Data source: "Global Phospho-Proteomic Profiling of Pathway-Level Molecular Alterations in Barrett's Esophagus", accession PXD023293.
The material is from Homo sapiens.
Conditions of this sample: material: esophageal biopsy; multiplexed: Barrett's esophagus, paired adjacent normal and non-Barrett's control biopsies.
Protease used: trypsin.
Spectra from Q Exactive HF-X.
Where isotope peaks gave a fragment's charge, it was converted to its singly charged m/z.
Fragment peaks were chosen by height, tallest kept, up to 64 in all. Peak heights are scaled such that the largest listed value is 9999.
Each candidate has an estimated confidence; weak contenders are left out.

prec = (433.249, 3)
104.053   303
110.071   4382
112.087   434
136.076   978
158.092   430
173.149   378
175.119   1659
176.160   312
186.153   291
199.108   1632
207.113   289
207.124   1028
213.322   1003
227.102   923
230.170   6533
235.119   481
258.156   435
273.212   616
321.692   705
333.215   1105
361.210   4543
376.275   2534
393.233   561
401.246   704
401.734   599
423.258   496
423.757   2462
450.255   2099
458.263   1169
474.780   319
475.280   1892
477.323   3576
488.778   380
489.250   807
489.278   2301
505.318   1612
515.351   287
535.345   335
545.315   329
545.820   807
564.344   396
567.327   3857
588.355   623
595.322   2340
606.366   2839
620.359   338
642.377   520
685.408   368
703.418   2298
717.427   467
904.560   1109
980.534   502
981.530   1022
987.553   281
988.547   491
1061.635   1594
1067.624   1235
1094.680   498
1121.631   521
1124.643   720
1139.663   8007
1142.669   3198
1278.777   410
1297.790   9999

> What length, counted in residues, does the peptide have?
Peptide length = 7 residues.

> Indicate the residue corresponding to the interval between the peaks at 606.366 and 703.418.
Gap 97.052: proline (P), residue mass 97.053.

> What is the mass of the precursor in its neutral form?
It comes to 1296.725 Da, via (m/z − 1.00728) × 3.

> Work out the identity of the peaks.
y1 +K(+229.16) at 376.275; y2 +T at 477.323; y3 +E at 606.366; y4 +P at 703.418; b1 +(+229.16)-M at 361.210; b2 +P at 458.263; b3 +H at 595.322; y3-H2O at 588.355; y4-H2O at 685.408; a1 at 333.215; a3 at 567.327; Imm-M at 104.053; Imm-H at 110.071; intact tag at 230.170

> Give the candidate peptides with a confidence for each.
(+229.16)-MPHPETK(+229.16) - 99%

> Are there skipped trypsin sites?
The peptide contains none.

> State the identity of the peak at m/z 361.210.
Peak m/z 361.210 -> b1: the first residue (M), charge 1+.

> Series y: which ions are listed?
y1, y2, y3 and y4.

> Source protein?
Bifunctional 3'-phosphoadenosine 5'-phosphosulfate synthase 2 (PAPSS2, O95340), residues 517 to 523; number of other genes with the same peptide: 1.